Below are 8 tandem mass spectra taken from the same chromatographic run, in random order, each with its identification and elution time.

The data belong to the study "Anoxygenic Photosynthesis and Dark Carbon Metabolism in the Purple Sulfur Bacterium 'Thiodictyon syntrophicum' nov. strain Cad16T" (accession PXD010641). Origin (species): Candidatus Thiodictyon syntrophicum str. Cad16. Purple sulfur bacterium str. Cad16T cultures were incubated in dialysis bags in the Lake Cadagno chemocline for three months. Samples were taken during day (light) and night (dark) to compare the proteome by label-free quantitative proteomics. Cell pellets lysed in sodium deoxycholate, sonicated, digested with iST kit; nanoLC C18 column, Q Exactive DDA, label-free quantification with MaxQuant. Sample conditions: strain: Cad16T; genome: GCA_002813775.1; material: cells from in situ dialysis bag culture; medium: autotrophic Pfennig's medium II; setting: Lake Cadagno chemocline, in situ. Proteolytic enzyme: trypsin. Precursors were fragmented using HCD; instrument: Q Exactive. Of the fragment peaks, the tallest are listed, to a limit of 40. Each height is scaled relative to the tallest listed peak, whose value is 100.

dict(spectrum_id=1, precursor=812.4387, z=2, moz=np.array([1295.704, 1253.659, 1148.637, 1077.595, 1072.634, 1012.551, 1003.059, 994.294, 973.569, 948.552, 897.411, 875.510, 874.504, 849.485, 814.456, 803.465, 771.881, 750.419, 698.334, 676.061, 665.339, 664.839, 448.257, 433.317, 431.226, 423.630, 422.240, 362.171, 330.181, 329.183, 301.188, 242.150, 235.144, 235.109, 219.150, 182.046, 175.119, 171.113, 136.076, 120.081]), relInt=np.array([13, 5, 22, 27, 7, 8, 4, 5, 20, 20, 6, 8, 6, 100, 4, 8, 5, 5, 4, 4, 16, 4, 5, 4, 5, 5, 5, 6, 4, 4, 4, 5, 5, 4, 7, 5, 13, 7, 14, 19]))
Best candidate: LGASFAEVPYTLTVR (confidence 99%)
Peak identities: 120.081 = F immonium, 136.076 = Y immonium, 171.113 = b2, 175.119 = y1, 235.109 = internal SF, 242.150 = b3, 301.188 = a4, 329.183 = b4, 362.171 = internal PYT, 849.485 = y7, 948.552 = y8, 1077.595 = y9, 1148.637 = y10, 1295.704 = y11
Elution time: 79.7 minutes

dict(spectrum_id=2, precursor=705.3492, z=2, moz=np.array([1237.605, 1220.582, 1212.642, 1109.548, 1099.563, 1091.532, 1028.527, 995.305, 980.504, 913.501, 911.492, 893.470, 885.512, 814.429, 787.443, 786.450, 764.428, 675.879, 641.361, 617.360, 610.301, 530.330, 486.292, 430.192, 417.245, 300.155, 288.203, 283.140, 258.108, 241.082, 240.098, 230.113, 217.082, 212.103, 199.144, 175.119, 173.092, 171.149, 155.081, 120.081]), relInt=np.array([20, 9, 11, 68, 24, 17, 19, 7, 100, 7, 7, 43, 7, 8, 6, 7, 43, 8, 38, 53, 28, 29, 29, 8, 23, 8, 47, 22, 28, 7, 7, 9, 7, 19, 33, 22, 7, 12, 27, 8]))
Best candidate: ATQESEFSLELR (confidence 99%)
Peak identities: 120.081 = F immonium, 155.081 = b2-H2O, 173.092 = b2, 175.119 = y1, 212.103 = internal TQ-H2O, 217.082 = internal ES, 230.113 = internal TQ, 240.098 = internal QE-H2O, 258.108 = internal QE, 283.140 = b3-H2O, 288.203 = y2, 417.245 = y3, 430.192 = b4, 530.330 = y4, 610.301 = y10-H2O^2, 617.360 = y5, 764.428 = y6, 893.470 = y7, 980.504 = y8, 1091.532 = y9-H2O, 1109.548 = y9, 1220.582 = y10-NH3, 1237.605 = y10
Likely co-fragmented peptide: VVLADVAQEPLEK [z=2] - 199.144 = b2, 486.292 = y4, 814.429 = y7, 913.501 = y8, 1028.527 = y9, 1099.563 = y10, 1212.642 = y11
Elution time: 58.3 minutes

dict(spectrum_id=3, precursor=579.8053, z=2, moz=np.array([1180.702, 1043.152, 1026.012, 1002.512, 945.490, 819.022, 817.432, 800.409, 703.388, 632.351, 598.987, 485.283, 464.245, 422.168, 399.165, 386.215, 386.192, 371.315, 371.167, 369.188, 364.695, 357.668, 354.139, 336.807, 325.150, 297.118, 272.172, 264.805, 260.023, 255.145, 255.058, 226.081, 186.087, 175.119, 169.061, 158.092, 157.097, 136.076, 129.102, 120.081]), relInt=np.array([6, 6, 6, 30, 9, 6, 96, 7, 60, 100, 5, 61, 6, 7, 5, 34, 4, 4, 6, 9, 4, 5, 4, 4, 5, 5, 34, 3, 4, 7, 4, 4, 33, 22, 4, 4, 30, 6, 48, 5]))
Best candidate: GVGQNAFVNPR (confidence 99%)
Peak identities: 120.081 = F immonium, 129.102 = a2, 157.097 = b2, 158.092 = y1-NH3, 175.119 = y1, 186.087 = internal GQ, 255.145 = y2-NH3, 272.172 = y2, 325.150 = b4-NH3, 369.188 = y3-NH3, 371.167 = internal GQNA, 386.215 = y3, 485.283 = y4, 632.351 = y5, 703.388 = y6, 800.409 = y7-NH3, 817.432 = y7, 945.490 = y8, 1002.512 = y9
Elution time: 32.0 minutes

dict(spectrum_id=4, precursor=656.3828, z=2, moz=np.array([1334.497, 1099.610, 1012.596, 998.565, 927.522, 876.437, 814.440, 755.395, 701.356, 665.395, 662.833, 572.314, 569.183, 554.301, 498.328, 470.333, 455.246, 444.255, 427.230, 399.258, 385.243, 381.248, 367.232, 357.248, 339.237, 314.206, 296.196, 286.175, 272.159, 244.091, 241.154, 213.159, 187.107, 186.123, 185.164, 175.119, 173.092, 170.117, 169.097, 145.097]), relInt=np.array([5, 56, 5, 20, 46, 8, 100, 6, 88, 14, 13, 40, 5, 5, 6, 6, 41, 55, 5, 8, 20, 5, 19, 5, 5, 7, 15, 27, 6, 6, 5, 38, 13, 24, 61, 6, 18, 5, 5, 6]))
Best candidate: LVTALLEQPATR (confidence 99%)
Peak identities: 145.097 = internal TA-CO, 169.097 = internal PA, 173.092 = internal TA, 175.119 = y1, 185.164 = a2, 213.159 = b2, 272.159 = internal VTA, 286.175 = internal TAL, 296.196 = b3-H2O, 314.206 = b3, 357.248 = a4, 367.232 = b4-H2O, 385.243 = b4, 399.258 = internal TALL, 427.230 = y4-NH3, 444.255 = y4, 470.333 = a5, 498.328 = b5, 554.301 = y5-H2O, 572.314 = y5, 701.356 = y6, 814.440 = y7, 927.522 = y8, 998.565 = y9, 1099.610 = y10
Elution time: 56.7 minutes

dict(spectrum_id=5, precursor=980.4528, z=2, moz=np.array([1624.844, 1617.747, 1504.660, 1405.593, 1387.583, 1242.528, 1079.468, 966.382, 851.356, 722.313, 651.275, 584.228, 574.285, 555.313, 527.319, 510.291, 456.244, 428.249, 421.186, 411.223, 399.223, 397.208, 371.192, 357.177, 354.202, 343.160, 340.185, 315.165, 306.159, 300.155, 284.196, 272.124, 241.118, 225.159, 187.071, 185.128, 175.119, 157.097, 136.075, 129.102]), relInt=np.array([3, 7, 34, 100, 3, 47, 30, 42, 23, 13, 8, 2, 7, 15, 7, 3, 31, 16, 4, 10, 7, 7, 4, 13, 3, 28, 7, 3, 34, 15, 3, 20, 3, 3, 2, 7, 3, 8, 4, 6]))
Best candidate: GVDALVYYIDEATEDMR (confidence 99%)
Peak identities: 129.102 = a2, 136.075 = Y immonium, 157.097 = b2, 175.119 = y1, 185.128 = internal AL, 187.071 = internal DA, 272.124 = b3, 284.196 = internal ALV, 300.155 = internal DAL, 306.159 = y2, 315.165 = a4, 343.160 = b4, 399.223 = internal VDAL, 421.186 = y3, 428.249 = a5, 456.244 = b5, 527.319 = a6, 555.313 = b6, 651.275 = y5, 722.313 = y6, 851.356 = y7, 966.382 = y8, 1079.468 = y9, 1242.528 = y10, 1387.583 = y11-H2O, 1405.593 = y11, 1504.660 = y12, 1617.747 = y13
Elution time: 96.7 minutes

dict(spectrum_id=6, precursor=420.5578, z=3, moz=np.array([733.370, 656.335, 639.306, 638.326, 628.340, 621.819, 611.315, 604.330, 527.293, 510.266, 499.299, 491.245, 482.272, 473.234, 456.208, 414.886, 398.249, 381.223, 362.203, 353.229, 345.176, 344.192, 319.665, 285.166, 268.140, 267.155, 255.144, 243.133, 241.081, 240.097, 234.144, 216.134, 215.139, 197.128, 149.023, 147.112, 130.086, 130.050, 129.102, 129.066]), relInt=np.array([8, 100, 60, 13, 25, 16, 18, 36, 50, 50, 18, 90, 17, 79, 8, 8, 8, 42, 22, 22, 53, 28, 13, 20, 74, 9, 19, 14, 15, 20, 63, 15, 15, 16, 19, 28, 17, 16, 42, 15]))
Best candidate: QRLEEIEQSK (confidence 99%)
Peak identities: 129.102 = y1-H2O, 130.086 = y1-NH3, 147.112 = y1, 215.139 = internal LE-CO, 216.134 = y2-H2O, 234.144 = y2, 243.133 = internal LE, 255.144 = b4-H2O^2, 267.155 = b2-H2O, 268.140 = b2-NH3, 285.166 = b2, 319.665 = b5-H2O^2, 344.192 = y3-H2O, 345.176 = y3-NH3, 362.203 = y3, 381.223 = b3-NH3, 398.249 = b3, 414.886 = precursor-NH3^3, 473.234 = y4-H2O, 491.245 = y4, 499.299 = a4, 510.266 = b4-NH3, 527.293 = b4, 604.330 = y5, 628.340 = a5, 638.326 = b5-H2O, 639.306 = b5-NH3, 656.335 = b5, 733.370 = y6
Elution time: 15.1 minutes

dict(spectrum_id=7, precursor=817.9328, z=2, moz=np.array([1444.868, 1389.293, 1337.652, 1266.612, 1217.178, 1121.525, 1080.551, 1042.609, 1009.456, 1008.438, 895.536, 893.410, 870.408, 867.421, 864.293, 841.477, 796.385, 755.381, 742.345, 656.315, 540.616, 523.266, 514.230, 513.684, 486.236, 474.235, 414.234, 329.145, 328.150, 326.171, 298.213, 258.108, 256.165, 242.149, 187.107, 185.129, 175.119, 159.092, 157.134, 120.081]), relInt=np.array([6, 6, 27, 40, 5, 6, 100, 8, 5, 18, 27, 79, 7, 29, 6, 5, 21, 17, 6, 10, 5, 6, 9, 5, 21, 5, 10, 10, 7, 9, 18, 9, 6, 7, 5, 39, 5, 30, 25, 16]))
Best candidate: AIIAGEPIDVFNYGR (confidence 99%)
Peak identities: 120.081 = F immonium, 157.134 = a2, 175.119 = y1, 185.129 = b2, 242.149 = internal IAG, 258.108 = internal AGE, 298.213 = b3, 326.171 = internal PID, 656.315 = y5, 755.381 = y6, 870.408 = y7, 1080.551 = y9, 1266.612 = y11, 1337.652 = y12
Elution time: 84.4 minutes

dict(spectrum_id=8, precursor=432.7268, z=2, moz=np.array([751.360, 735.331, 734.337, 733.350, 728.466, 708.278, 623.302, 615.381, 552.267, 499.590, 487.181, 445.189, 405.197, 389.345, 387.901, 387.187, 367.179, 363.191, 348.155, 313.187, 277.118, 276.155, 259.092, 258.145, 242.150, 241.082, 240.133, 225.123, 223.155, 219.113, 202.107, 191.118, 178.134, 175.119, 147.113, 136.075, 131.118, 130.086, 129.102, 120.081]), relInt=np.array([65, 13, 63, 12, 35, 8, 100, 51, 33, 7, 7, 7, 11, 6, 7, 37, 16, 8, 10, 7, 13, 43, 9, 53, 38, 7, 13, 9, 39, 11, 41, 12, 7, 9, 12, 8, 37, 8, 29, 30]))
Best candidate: IQAFEEK (confidence 99%)
Peak identities: 120.081 = F immonium, 129.102 = y1-H2O, 130.086 = y1-NH3, 147.113 = y1, 191.118 = internal AF-CO, 219.113 = internal AF, 225.123 = b2-NH3, 241.082 = internal EE-H2O, 242.150 = b2, 258.145 = y2-H2O, 259.092 = internal EE, 276.155 = y2, 277.118 = internal FE, 313.187 = b3, 348.155 = internal AFE, 367.179 = y6-H2O^2, 387.187 = y3-H2O, 405.197 = y3, 552.267 = y4, 623.302 = y5, 733.350 = y6-H2O, 734.337 = y6-NH3, 751.360 = y6
Elution time: 21.9 minutes